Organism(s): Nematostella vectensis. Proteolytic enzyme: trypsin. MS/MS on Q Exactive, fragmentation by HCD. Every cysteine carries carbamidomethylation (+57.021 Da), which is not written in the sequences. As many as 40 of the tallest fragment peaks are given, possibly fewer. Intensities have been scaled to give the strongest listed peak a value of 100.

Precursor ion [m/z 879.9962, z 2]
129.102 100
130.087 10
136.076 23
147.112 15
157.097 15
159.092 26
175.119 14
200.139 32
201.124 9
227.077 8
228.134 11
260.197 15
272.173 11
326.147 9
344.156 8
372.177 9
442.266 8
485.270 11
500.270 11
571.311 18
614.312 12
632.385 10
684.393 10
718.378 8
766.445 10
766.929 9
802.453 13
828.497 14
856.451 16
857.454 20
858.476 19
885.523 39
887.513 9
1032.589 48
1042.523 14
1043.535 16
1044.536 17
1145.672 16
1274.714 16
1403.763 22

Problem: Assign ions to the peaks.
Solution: y1 (147.11), y2 (260.20), y5 (632.39), y7 (828.50), y8 (885.52), y9 (1032.59), y10 (1145.67), y11 (1274.71), y12 (1403.76), b1 (157.10), b2 (228.13), b4 (485.27), b5 (614.31), y1-NH3 (130.09), b7-H2O (856.45), a1 (129.10), a2 (200.14), int(EEI) (372.18), int(KEEI) (500.27)

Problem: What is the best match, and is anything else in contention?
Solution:
1. (carb)-IAKEEIFGPVMQILK (90%)

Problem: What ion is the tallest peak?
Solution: The signal at m/z 129.102 corresponds to a1, namely the first residue (I), charge 1+, minus CO.

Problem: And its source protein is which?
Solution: Aldehyde dehydrogenase domain-containing protein (NEMVEDRAFT_v1g245626, A7SJA5), residues 383 to 397.